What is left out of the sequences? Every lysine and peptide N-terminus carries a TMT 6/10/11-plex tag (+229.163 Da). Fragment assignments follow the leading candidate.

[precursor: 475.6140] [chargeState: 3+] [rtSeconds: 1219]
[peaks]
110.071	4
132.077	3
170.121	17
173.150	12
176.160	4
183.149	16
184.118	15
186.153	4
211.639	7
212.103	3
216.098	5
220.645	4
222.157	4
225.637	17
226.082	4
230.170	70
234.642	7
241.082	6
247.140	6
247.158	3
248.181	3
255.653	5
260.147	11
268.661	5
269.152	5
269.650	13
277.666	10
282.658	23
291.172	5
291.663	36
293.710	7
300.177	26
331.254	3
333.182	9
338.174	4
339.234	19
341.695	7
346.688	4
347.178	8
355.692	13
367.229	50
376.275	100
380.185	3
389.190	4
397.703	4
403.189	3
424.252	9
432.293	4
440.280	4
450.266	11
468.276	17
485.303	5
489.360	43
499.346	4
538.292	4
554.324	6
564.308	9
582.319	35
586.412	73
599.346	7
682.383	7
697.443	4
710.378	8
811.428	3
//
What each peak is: 110.071 imm H | 184.118 b1++ | 216.098 internal TN | 225.637 b2-H2O++ | 230.170 intact tag | 234.642 b2++ | 282.658 b3-H2O++ | 291.663 b3++ | 293.710 y3++ | 339.234 a1 | 346.688 b4-H2O++ | 347.178 b4-NH3++ | 355.692 b4++ | 367.229 b1 | 376.275 y1 | 440.280 a2 | 450.266 b2-H2O | 468.276 b2 | 489.360 y2 | 554.324 a3 | 564.308 b3-H2O | 582.319 b3 | 586.412 y3 | 682.383 a4 | 697.443 y4-H2O | 710.378 b4
Candidate peptides: {"HTNQEPIK": "very high"}
Modifications: only the fixed ones | Calculated monoisotopic mass: 1423.8189 Da | Precursor error: +0.9 ppm | Matched intensity: 70% | Bonds covered: 7 of 7 | Protein's organism: Pisum sativum | Observed mass: 1423.820 Da | Order taken from the database: none

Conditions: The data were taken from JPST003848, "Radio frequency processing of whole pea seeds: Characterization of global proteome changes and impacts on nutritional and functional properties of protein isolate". Species: Lathyrus oleraceus subsp. oleraceus. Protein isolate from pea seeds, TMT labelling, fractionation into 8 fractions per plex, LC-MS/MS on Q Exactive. Conditions of this sample: material: seed protein isolate. Digest: trypsin. MS2 spectra: HCD, acquired on Q Exactive.